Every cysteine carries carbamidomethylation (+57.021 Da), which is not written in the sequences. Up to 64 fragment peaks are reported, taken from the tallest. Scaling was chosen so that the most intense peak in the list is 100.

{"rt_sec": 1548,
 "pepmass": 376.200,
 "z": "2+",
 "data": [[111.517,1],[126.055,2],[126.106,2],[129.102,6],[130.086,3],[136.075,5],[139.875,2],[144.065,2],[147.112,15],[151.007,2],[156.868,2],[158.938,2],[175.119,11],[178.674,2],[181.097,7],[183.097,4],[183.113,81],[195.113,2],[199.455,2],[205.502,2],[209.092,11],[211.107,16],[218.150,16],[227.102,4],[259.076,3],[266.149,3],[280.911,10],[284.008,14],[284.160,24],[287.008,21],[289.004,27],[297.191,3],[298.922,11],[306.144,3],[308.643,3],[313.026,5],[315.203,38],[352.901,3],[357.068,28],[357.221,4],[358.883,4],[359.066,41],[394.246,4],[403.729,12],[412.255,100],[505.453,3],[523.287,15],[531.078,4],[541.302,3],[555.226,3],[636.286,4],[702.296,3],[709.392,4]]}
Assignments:
147.112: y1 +K
218.150: y2 +A
315.203: y3 +P
412.255: y4 +P
541.302: y5 +E
211.107: b2 +[Gln->pyro-Glu]-QV
129.102: y1-H2O
130.086: y1-NH3
297.191: y3-H2O
394.246: y4-H2O
523.287: y5-H2O
183.113: a2
195.113: internal PP
209.092: internal EP-H2O
227.102: internal EP
266.149: internal PPA
Possible identities:
1. [Gln->pyro-Glu]-QVEPPAK | high, 90%
Elemental formula: C34H54N8O11; Calculated mass: 750.3912 Da; Intensity explained: 53%; Bond coverage: 5 of 6; Protein: Elongation factor 1-delta (EEF1D, P29692); Protein positions: 137-143; Organism: Homo sapiens; Measured neutral mass: 750.385 Da

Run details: The sample analysed here came from Homo sapiens. The peptides come from proteins digested with trypsin. Precursor fragmentation: HCD.